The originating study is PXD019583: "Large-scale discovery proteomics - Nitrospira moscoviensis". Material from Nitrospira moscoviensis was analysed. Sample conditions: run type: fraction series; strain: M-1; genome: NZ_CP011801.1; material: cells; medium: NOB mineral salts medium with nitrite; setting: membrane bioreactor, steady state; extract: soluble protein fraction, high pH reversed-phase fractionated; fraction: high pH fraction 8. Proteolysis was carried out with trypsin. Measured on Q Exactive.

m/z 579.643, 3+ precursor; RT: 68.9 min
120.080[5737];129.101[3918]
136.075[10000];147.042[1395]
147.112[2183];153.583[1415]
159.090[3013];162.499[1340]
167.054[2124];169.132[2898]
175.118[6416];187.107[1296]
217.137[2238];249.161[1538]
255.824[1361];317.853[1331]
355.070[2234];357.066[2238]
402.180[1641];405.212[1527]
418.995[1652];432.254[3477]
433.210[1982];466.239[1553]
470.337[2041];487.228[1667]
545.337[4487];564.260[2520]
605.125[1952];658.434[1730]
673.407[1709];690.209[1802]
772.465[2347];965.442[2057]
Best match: IYHWIDHNILSLGR
Assignment confidence: 90%
Theoretical neutral mass: 1735.9158 Da
Explained intensity: 36%
Protein: Folate/biopterin family MFS transporter (NITMOv2_0030, A0A0K2G6K1)
Position in protein: 5-18
Peak annotations: immonium Y at 136.08 | immonium W at 159.09 | y(1)+ at 175.12 | a(2)+ at 249.16 | y(4)+ at 432.25 | y(5)+ at 545.34 | y(7)+ at 772.47